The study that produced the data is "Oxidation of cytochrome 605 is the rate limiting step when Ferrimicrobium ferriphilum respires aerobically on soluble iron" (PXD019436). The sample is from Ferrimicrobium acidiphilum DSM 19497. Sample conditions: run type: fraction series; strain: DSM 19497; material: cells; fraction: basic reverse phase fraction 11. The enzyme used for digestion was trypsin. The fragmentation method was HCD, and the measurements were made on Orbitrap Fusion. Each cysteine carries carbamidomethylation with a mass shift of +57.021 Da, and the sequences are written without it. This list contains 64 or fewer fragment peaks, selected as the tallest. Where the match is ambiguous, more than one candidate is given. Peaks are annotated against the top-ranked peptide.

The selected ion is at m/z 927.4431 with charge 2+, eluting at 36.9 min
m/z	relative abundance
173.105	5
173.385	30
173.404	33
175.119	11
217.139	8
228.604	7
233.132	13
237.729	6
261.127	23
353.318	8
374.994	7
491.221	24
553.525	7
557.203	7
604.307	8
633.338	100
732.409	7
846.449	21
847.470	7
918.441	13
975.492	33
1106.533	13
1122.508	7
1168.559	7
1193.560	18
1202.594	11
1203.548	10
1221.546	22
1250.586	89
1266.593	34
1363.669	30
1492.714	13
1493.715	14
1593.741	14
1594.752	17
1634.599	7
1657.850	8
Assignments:
- 175.119: y_1
- 633.338: y_5
- 732.409: y_6
- 846.449: y_7
- 975.492: y_8
- 1106.533: y_9
- 1193.560: y_10
- 1250.586: y_11
- 1363.669: y_12
- 1492.714: y_13
- 261.127: b_2
- 491.221: b_4
- 604.307: b_5
- 1221.546: b_11
- 1203.548: b_11-H2O
- 233.132: a_2
- 918.441: precursor-H2O²⁺
- 1493.715: y_13 iso1
Match: M[+15.9949]LTEIGSMENVPDFVR
Estimated confidence: almost certain, 99%
Modifications: oxidation on M1; Monoisotopic mass: 1852.8699 Da; Error: +0.9 ppm; Cleavages seen: 11 of 15; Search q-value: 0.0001; From protein: Citrate synthase (aarA, A0A0D8FWD8); Species: Ferrimicrobium acidiphilum; Measured neutral mass: 1852.872 Da